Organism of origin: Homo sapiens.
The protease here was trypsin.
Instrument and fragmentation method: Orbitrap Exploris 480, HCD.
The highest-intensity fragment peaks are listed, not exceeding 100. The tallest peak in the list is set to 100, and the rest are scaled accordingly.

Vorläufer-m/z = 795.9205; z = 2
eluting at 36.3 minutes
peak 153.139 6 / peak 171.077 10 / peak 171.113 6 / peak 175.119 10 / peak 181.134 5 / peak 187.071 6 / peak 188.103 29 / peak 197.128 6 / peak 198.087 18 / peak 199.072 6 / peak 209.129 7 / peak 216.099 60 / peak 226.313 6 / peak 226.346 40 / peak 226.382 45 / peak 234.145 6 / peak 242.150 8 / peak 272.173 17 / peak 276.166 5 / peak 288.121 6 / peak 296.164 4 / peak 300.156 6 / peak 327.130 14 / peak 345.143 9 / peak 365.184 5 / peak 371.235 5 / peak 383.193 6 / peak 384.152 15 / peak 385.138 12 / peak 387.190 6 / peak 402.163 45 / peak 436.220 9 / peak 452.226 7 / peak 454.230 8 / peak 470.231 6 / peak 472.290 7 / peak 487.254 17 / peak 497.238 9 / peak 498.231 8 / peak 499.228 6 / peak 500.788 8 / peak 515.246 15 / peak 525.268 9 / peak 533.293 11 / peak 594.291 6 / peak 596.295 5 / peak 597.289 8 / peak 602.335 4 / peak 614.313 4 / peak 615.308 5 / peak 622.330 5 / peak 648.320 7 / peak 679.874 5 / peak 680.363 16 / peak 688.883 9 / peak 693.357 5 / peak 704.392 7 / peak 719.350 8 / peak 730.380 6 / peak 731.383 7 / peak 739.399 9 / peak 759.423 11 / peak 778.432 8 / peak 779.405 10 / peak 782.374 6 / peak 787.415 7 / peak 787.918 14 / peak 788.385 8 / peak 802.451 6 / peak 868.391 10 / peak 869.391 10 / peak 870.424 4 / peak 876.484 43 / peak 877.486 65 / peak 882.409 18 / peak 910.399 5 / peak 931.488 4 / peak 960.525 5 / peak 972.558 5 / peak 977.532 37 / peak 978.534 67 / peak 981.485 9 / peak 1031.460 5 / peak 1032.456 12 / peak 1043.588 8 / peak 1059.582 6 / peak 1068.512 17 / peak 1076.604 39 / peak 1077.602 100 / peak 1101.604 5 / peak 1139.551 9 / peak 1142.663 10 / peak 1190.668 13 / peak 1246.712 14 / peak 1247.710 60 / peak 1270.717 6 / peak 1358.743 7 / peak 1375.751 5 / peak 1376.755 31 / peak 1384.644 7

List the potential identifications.
NTEGIVTPVFKEEK (confidence 0.99)

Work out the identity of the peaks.
y4 = 533.29 | y5 = 680.36 | y7 = 876.48 | y8 = 977.53 | y9 = 1076.60 | y11 = 1246.71 | y12 = 1375.75 | b2 = 216.10 | b3 = 345.14 | b4 = 402.16 | b5 = 515.25 | b6 = 614.31 | y3-H2O = 387.19 | y9-NH3 = 1059.58 | b2-H2O = 198.09 | b2-NH3 = 199.07 | b3-H2O = 327.13 | b4-H2O = 384.15 | b4-NH3 = 385.14 | b5-H2O = 497.24 | b6-NH3 = 597.29 | a2 = 188.10 | a5 = 487.25 | prec-NH3++ = 787.42 | internal-TEG = 288.12 | internal-EGI = 300.16 | internal-PVFK = 472.29 | internal-PVFKEE = 730.38 | prec-NH3++ iso1 = 787.92

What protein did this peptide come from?
Isoform 5 of Synaptotagmin-like protein 2 (SYTL2, Q9HCH5-7), residues 127 to 140.

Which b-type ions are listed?
b2, b3, b4, b5 and b6.

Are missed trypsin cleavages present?
1 found, after K11.

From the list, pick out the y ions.
y4, y5, y7, y8, y9, y11 and y12.